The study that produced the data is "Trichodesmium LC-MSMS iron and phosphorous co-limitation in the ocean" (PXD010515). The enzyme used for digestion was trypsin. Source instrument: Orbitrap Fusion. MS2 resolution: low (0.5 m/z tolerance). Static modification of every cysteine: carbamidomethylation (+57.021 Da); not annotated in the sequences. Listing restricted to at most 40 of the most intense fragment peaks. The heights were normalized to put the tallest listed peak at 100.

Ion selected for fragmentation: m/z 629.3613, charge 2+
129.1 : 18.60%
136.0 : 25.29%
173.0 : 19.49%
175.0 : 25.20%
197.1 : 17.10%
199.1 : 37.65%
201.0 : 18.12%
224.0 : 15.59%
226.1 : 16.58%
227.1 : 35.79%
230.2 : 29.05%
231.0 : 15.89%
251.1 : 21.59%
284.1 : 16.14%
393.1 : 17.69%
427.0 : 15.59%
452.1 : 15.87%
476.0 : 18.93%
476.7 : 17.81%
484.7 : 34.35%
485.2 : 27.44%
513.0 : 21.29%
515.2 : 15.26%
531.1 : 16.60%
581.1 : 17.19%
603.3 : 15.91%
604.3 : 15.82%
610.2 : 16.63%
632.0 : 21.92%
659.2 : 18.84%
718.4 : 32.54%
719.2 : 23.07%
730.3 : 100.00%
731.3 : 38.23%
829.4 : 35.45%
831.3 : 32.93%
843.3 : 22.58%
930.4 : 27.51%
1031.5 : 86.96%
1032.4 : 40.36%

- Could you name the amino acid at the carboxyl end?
  Arginine, i.e. R.

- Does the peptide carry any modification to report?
  No modifications to list.

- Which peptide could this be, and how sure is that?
  LITTVAQEAGVR [confident, 99%]

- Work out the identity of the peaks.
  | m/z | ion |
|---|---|
| 730.3 | y7 |
| 1031.5 | y10 |
| 1032.4 | y10 isotope |
| 731.3 | y7 isotope |
| 199.1 | a2 |
| 227.1 | b2 |
| 829.4 | y8 |
| 930.4 | y9 |
| 175.0 | y1 |
| 659.2 | y6 |
| 531.1 | y5 |

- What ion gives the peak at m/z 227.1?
  m/z: 227.1 | Ion: b2 | Description: the first 2 residues (LI), charge 1+

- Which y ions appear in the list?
  y1, y5, y6, y7, y8, y9 and y10.

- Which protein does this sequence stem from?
  Periplasmic solute binding protein (Tery_3218, Q10ZI8), residues 306 to 317.

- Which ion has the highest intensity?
  The peak at m/z 730.3 is the ion y7, which here means the last 7 residues (AQEAGVR), charge 1+.